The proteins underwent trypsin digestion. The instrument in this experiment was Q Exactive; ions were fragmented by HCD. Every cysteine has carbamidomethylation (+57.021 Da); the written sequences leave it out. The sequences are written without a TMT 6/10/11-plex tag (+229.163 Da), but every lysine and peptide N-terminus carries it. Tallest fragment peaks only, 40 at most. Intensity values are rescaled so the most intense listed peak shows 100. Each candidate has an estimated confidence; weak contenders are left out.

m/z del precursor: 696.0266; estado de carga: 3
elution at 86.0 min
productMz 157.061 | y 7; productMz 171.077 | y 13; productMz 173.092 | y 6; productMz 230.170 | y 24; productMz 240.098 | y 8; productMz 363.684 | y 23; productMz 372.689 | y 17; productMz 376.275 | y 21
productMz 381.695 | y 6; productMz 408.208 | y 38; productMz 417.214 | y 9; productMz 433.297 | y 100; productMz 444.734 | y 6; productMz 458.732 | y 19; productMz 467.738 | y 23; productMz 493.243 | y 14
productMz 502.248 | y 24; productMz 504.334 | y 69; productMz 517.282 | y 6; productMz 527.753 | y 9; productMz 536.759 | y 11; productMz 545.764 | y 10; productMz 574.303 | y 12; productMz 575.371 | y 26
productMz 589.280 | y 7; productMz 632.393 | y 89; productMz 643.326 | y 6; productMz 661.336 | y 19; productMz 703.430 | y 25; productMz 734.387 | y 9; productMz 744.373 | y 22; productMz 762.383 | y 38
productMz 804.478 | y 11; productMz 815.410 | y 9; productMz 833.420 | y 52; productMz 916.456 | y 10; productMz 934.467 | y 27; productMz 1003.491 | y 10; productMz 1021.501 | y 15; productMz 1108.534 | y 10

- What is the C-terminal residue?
  Lysine [K].

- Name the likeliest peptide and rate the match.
  EGTGSTATSSSSTAGAAGK (prob. 99%)

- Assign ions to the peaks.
  internal TA at 173.092, whole tag at 230.170, y1 at 376.275, y2 at 433.297, y3 at 504.334, b3 at 517.282, b4 at 574.303, y4 at 575.371, y5 at 632.393, b5-H2O at 643.326, b5 at 661.336, y6 at 703.430, a6 at 734.387, b6-H2O at 744.373, b6 at 762.383, y7 at 804.478, b7-H2O at 815.410, b7 at 833.420, b8-H2O at 916.456, b8 at 934.467, b9-H2O at 1003.491, b9 at 1021.501, b10 at 1108.534

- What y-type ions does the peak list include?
  y1, y2, y3, y4, y5, y6 and y7.

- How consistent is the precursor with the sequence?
  A theoretical m/z of 696.0270 puts the error at -0.6 ppm.